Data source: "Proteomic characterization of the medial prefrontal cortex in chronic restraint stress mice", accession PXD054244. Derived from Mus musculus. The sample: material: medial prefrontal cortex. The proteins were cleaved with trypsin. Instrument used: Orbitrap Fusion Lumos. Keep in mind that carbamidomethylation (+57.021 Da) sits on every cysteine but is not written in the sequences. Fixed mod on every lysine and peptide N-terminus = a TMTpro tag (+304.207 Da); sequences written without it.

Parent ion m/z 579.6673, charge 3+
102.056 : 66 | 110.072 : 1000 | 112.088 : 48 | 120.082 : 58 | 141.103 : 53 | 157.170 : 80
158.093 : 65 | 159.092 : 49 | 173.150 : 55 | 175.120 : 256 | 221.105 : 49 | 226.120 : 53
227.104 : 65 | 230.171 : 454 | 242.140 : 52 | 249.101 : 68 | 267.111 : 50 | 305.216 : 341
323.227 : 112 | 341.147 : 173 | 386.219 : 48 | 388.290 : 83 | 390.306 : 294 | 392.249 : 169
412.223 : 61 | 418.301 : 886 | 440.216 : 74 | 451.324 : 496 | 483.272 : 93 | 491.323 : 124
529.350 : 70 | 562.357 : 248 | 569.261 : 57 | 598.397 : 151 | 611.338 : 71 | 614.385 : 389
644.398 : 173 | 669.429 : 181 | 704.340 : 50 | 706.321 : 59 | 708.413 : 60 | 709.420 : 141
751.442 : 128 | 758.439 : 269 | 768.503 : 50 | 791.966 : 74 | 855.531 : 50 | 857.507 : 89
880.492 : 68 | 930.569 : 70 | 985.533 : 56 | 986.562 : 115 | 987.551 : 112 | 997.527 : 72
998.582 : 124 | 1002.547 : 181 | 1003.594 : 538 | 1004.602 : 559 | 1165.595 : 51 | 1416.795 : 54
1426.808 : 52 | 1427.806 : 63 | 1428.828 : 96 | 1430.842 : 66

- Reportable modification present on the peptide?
  No.

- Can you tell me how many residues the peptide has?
  Number of residues: 9.

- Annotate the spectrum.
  [(451.324, "y1 +K"), (614.385, "y2 +Y"), (751.442, "y3 +H"), (880.492, "y4 +E"), (418.301, "b1 +I"), (644.398, "b3 +PE"), (758.439, "b4 +N"), (857.507, "b5 +V"), (986.562, "b6 +E"), (390.306, "a1"), (341.147, "internal-PEN"), (440.216, "internal-PENV"), (569.261, "internal-PENVE"), (706.321, "internal-PENVEH"), (102.056, "imm E"), (110.072, "imm H"), (305.216, "whole tag")]

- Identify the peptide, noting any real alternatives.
  IPENVEHYK 0.99

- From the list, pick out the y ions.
  y1, y2, y3 and y4.

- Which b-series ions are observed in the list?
  b1, b3, b4, b5 and b6.

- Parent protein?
  Alpha-1,3/1,6-mannosyltransferase ALG2 (Alg2, Q9DBE8), residues 274 to 282.

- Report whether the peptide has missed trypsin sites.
  None present.